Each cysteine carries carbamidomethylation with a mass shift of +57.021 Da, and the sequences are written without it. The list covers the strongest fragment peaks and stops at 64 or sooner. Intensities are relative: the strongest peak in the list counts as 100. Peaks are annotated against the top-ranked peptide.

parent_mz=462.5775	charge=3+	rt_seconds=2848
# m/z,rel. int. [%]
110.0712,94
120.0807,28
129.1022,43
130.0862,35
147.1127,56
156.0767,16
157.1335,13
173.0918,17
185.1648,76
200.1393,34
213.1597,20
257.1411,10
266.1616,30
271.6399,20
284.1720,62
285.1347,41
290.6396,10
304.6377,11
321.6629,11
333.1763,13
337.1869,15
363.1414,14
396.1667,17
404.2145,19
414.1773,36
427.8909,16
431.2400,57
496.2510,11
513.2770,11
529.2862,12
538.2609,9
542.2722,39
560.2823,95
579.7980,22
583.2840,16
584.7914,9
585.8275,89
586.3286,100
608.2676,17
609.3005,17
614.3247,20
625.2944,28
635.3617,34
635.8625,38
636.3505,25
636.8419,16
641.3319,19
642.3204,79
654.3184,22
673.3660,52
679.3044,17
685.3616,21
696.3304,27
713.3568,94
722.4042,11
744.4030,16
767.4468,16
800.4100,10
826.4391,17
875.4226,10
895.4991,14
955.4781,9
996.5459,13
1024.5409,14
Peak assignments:
147.1127  y(1) +K
284.1720  y(2) +H
431.2400  y(3) +F
560.2823  y(4) +E
673.3660  y(5) +L
337.1869  y(5) 2+
744.4030  y(6) +A
579.7980  y(9) 2+ +REE
513.2770  b(4)
257.1411  b(4) 2+
642.3204  b(5) +E
321.6629  b(5) 2+
713.3568  b(6) +A
826.4391  b(7) +L
955.4781  b(8) +E
129.1022  y(1)-H2O
130.0862  y(1)-NH3
266.1616  y(2)-H2O
542.2722  y(4)-H2O
271.6399  y(4)-H2O 2+
496.2510  b(4)-NH3
625.2944  b(5)-NH3
696.3304  b(6)-NH3
200.1393  a(2)
614.3247  a(5)
685.3616  a(6)
285.1347  internal FH
396.1667  internal EFH-H2O
414.1773  internal EFH
110.0712  H immonium
120.0807  F immonium
Likeliest peptide: NLREEALEFHK
Match probability: 0.99
Modifications: none | Theoretical neutral mass: 1384.7099 Da | Precursor neutral mass: 1384.711 Da | Residues the ladder does not order: N1-L2, R3-E4

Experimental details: Cleaved with trypsin. Fragmentation: HCD; instrument: Orbitrap Exploris 480.